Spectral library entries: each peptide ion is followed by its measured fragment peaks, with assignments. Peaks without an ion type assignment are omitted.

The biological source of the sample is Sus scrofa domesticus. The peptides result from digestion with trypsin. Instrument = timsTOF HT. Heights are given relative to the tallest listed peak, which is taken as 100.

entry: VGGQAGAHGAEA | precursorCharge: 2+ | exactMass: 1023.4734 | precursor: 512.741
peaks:
240.098,"2" [internal GAE-H2O]
243.108,"2" [internal GGQ]
258.108,"2" [internal GAE]
266.126,"3" [internal GAH]
314.149,"13" [internal GGQA]
337.164,"2" [internal AGAH]
434.701,"2" [y10++]
463.207,"4" [y11++]
484.212,"13" [y5]
555.246,"5" [y6]
594.260,"18" [y7-H2O]
612.276,"42" [y7]
665.295,"4" [y8-H2O]
678.335,"3" [b8]
683.312,"90" [y8]
794.353,"10" [y9-NH3]
806.392,"18" [b10]
811.371,"22" [y9]
851.369,"15" [y10-NH3]
868.398,"45" [y10]
907.407,"6" [y11-H2O]
908.383,"14" [y11-NH3]
925.415,"100" [y11]
Estimated confidence: near certain, 99%

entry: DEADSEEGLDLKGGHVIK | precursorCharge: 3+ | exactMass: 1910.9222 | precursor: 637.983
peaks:
217.082,"2" [a2]
496.319,"1" [y4]
500.166,"2" [b5-H2O]
553.342,"1" [y5]
610.368,"6" [y6]
631.979,"2" [precursor-H2O+++]
633.370,"3" [y12++]
851.558,"2" [y8]
890.442,"2" [y17-NH3++]
966.582,"5" [y9]
1376.771,"3" [y13-H2O]
1394.752,"20" [y13]
1481.792,"35" [y14]
1596.832,"69" [y15]
1667.855,"100" [y16]
Estimated confidence: near certain, 98%